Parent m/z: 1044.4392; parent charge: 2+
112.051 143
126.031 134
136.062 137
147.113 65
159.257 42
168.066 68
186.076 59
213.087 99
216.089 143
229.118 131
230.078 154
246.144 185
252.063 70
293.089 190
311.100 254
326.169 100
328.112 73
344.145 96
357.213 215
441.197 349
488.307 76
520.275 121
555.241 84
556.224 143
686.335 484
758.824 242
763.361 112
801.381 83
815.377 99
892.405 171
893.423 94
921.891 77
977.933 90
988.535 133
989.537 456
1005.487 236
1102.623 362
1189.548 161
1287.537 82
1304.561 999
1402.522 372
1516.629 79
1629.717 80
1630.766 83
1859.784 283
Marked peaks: {"246.144": "y2 +NL", "686.335": "y6", "357.213": "b3 +KEV", "520.275": "b4 +Y", "763.361": "b6 +NE", "892.405": "b7 +E", "1005.487": "b8 +L", "229.118": "y2-NH3", "344.145": "y3-NH3", "1189.548": "b10-H3PO4", "1304.561": "b11-H3PO4", "1516.629": "b13-H3PO4", "758.824": "b13-H3PO4++", "1629.717": "b14-H3PO4", "213.087": "internal DP", "230.078": "internal DN", "326.169": "internal PDL", "328.112": "internal DDP", "441.197": "internal DPDL", "555.241": "internal PDLDN"}
Top hit: KEVYNEELS[+79.9663]DDPDLDNL
Est. probability: 99%
Molecular formula: C85H131N20O39P | Calculated monoisotopic mass: 2086.8620 Da | Error: +0.9 ppm | Explained intensity: 53% | Backbone bonds with an ion: 7 of 16 | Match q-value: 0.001 | Protein: Probable RNA polymerase II nuclear localization protein SLC7A6OS (A0A913WRV9) | Residues: 354-370 | Taxon: Exaiptasia diaphana | Stretches of unproven order: K1-V3, N5-E6, S9-D11, P12-D15, N16-L17

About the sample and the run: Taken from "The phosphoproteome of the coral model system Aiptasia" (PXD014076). In terms of species, the sample is from Exaiptasia diaphana. Sample details: material: whole anemones; extract: TiO2 phosphopeptide enrichment after high pH fractionation. The sample was digested using trypsin. Charge deconvolution was applied to those fragments whose charge was readable.